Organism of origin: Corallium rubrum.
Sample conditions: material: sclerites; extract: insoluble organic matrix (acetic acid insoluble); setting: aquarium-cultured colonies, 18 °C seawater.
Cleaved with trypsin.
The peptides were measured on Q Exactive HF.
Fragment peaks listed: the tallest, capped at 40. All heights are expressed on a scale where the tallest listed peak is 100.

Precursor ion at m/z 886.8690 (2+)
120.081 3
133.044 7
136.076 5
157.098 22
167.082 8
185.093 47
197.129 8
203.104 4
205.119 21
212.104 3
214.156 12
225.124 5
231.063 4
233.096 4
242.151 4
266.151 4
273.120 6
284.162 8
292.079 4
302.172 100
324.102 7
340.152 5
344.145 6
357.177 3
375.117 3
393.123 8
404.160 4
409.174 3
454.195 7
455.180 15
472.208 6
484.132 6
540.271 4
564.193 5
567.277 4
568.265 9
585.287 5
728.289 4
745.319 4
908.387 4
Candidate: QLDDLC[Carbamidomethyl]YC[Carbamidomethyl]MTGNPSV
Confidence: firm, 99%
Other candidates: none in contention
Mods: carbamidomethylation on C6 and carbamidomethylation on C8
Chemical formula: C72H113N19O27S3
Calculated mass: 1771.7215 Da
Precursor error: +1.1 ppm
Matched intensity: 90%
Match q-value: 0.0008
Matched peaks:
  205.119 y2
  302.172 y3
  242.151 b2
  357.177 b3
  472.208 b4
  585.287 b5
  745.319 b6
  908.387 b7
  284.162 y3-H2O
  225.124 b2-NH3
  340.152 b3-NH3
  454.195 b4-H2O
  455.180 b4-NH3
  567.277 b5-H2O
  568.265 b5-NH3
  728.289 b6-NH3
  214.156 a2
  157.098 int(PS-CO)
  167.082 int(PS-H2O)
  185.093 int(PS)
  212.104 int(NP)
  231.063 int(DD)
  233.096 int(MT)
  273.120 int(TGN)
  292.079 int(C[Carbamidomethyl]M)
  324.102 int(C[Carbamidomethyl]Y)
  344.145 int(LDD)
  404.160 int(MTGN)
  484.132 int(C[Carbamidomethyl]YC[Carbamidomethyl])
  133.044 immonium C(cam)
  136.076 immonium Y